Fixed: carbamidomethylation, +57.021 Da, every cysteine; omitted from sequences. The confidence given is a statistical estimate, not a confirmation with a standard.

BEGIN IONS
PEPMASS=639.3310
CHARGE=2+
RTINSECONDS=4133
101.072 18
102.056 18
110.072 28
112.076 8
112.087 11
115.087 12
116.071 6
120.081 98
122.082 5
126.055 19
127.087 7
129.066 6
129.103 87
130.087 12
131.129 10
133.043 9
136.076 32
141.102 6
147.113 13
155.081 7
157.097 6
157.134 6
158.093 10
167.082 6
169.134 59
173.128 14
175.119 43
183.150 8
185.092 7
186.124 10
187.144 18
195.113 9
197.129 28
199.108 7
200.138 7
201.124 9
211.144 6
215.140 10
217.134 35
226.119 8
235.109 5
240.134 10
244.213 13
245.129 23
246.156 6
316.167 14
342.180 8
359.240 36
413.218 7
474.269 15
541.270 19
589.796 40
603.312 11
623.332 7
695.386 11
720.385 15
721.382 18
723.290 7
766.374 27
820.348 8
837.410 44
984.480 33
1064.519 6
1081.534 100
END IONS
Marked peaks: 175.119 is y1 +R, 246.156 is y2 +A, 359.240 is y3 +I, 474.269 is y4 +D, 603.312 is y5 +E, 766.374 is y6 +Y, 837.410 is y7 +A, 984.480 is y8 +F, 1081.534 is y9 +P, 541.270 is y9++, 589.796 is y10++ +P, 197.129 is b2 +VP, 158.093 is y1-NH3, 169.134 is a2, 195.113 is int PP, 217.134 is int PF-CO, 235.109 is int AY, 245.129 is int PF, 316.167 is int PFA, 342.180 is int PPF, 413.218 is int PPFA, 102.056 is immonium E, 112.087 is immonium R-NH3, 120.081 is immonium F, 136.076 is immonium Y
Proposed sequence: VPPFAYEDIAR, 99%
Modified residues: none | Elemental formula: C60H88N14O17 | Share of listed intensity explained: 61% | Cleavages seen: 10 of 10 | Taxon: Homo sapiens | Precursor neutral mass: 1276.647 Da

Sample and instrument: The sample was sourced from Homo sapiens. The sample: material: primary macrophages; treatment: uninfected; time: 6 h; extract: phosphopeptide enrichment (iron affinity); method: Q Exactive positive DDA top10 HCD, 110 min gradient. MS2 fragmentation method: HCD.